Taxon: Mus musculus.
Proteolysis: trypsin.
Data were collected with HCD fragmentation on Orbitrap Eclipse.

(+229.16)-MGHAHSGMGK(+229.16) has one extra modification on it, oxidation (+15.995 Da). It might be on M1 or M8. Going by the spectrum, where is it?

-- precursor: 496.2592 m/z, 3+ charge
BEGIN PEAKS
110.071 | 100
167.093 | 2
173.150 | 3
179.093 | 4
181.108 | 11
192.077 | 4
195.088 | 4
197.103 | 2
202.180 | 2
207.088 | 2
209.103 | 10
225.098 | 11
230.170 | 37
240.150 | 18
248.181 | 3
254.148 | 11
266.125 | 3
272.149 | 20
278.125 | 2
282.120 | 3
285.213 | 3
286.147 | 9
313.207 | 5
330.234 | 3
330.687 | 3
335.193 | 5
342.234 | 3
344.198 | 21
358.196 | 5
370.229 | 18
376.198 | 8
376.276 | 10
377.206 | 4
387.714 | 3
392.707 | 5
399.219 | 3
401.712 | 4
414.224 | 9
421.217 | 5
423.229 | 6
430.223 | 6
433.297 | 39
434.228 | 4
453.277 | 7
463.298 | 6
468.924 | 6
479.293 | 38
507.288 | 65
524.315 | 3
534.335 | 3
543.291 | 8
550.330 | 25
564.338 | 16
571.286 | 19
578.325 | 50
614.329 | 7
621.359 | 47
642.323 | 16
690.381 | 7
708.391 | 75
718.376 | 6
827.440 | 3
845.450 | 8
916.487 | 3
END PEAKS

M1 carries the modification: (+229.16)-M(+15.99)GHAHSGMGK(+229.16). Checked against b3 at 571.286, y4 at 621.359 and y5 at 708.391: M1 fits, no fit for M8.

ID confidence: confident
Assigned peaks: Imm-H = 110.071, internal GH-CO = 167.093, internal HA-CO = 181.108, internal GH = 195.088, internal HS-CO = 197.103, internal HS-H2O = 207.088, internal HA = 209.103, internal HS = 225.098, tag ion = 230.170, internal GHA = 266.125, internal HSG = 282.120, b3²⁺ = 286.147, b2-CH4SO = 370.229, y1 = 376.276, b1 = 377.206, y6-H2O²⁺ = 414.224, y6²⁺ = 423.229, y2 = 433.297, b2 = 434.228, b3-CH4SO = 507.288, a3 = 543.291, y3 = 564.338, b3 = 571.286, b4-CH4SO = 578.325, a4 = 614.329, y4 = 621.359, b4 = 642.323, y5-H2O = 690.381, y5 = 708.391, y6-H2O = 827.440, y6 = 845.450, y7 = 916.487